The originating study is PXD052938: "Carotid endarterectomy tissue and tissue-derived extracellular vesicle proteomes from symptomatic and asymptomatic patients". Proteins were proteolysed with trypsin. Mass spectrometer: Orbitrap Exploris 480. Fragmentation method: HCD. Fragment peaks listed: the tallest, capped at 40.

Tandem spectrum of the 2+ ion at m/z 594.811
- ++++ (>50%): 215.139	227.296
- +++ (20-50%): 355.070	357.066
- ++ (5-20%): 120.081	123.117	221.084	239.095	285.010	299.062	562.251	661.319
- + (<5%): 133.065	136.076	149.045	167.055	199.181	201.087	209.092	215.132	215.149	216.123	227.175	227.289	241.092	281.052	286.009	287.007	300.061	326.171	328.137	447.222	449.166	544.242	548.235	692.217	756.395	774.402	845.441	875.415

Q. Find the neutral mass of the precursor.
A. Applying (m/z − 1.00728) × 2 yields 1187.607 Da.

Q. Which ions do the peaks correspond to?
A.
- 215.139: y2 +PV
- 447.222: b4
- 562.251: b5 +D
- 661.319: b6 +V
- 774.402: b7 +I
- 845.441: b8 +A
- 326.171: y3-H2O
- 544.242: b5-H2O
- 756.395: b7-H2O
- 449.166: internal GFED
- 120.081: immonium F

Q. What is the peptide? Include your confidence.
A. LGFEDVIAEPV (99%)

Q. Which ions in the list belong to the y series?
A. y2.

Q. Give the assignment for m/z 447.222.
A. The ion b4 gives the peak at m/z 447.222; it corresponds to the first 4 residues (LGFE), charge 1+.

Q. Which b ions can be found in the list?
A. b4, b5, b6, b7 and b8.